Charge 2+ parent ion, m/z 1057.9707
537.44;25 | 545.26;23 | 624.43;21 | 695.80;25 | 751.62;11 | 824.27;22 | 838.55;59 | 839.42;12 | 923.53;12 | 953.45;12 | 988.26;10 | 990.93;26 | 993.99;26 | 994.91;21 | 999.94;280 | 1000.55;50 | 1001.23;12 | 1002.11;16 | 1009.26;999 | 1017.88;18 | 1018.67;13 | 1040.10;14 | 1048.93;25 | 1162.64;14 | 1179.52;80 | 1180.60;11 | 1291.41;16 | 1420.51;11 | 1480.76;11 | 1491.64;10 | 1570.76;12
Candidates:
1. [TMT6plex]-VSEHSS[Phospho]PEEEASPHQR: medium, 70%
2. [TMT6plex]-VSEHS[Phospho]SPEEEASPHQR: very low, 25%
Source protein: Protein phosphatase 1 regulatory subunit 1B (Ppp1r1b, Q60829)
Position in protein: 41-56
Observed mass: 2113.927 Da
Peaks accounted for, taking the likeliest candidate: 537.44: y4+; 545.26: b3+; 624.43: y5+; 824.27: y7+; 838.55: b6-H3PO4+; 839.42: b6-H3PO4+ iso1; 1009.26: parent-H3PO4++; 1048.93: parent-H2O++; 1179.52: y10+; 1180.60: y10+ iso1; 1480.76: b12-H3PO4+; 1491.64: b11+

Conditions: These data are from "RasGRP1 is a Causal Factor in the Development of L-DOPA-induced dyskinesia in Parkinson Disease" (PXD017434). The sample originates from Mus musculus. Sample details: material: striatum; treatment: L-DOPA; extract: phosphopeptide enrichment (Fe-NTA). The protease used was trypsin. Spectra from Orbitrap Fusion, fragmentation method CID. Fragment masses are of low resolution, good to about 0.5 m/z.